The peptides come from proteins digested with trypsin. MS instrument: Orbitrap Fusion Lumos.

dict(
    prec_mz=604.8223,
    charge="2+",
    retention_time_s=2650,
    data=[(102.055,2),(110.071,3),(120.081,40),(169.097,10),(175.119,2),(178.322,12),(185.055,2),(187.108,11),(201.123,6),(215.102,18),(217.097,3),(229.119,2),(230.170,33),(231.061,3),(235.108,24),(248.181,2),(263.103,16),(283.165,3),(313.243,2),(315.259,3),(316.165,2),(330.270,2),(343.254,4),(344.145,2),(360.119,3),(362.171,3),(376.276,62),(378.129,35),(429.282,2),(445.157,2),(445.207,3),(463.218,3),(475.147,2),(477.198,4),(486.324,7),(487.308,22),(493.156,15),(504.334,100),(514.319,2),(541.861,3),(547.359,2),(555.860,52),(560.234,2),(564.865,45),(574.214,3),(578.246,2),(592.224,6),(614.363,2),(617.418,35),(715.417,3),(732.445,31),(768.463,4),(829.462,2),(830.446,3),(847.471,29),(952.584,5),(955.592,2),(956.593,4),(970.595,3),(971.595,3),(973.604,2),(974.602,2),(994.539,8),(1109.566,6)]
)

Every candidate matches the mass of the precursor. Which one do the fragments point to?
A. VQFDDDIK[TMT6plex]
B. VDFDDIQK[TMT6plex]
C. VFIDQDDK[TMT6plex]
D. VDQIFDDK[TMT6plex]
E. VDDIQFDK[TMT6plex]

Option: B; peptide: VDFDDIQK[TMT6plex]. Number of matched b and y ions: 2 for A, 11 for B, 2 for C, 4 for D and 4 for E.

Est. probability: 99%
Annotated peaks:
m/z 120.08: F immonium
m/z 187.11: a_2
m/z 201.12: DI-CO internal
m/z 215.10: b_2
m/z 229.12: DI internal
m/z 230.17: intact tag
m/z 231.06: DD internal
m/z 235.11: DF-CO internal
m/z 263.10: DF internal
m/z 344.15: DDI internal
m/z 362.17: b_3
m/z 376.28: y_1
m/z 378.13: DFD internal
m/z 477.20: b_4
m/z 486.32: y_2-H2O
m/z 487.31: y_2-NH3
m/z 493.16: DFDD internal
m/z 504.33: y_2
m/z 574.21: b_5-H2O
m/z 592.22: b_5
m/z 617.42: y_3
m/z 715.42: y_4-NH3
m/z 732.45: y_4
m/z 829.46: y_5-H2O
m/z 830.45: y_5-NH3
m/z 847.47: y_5
m/z 994.54: y_6
m/z 1109.57: y_7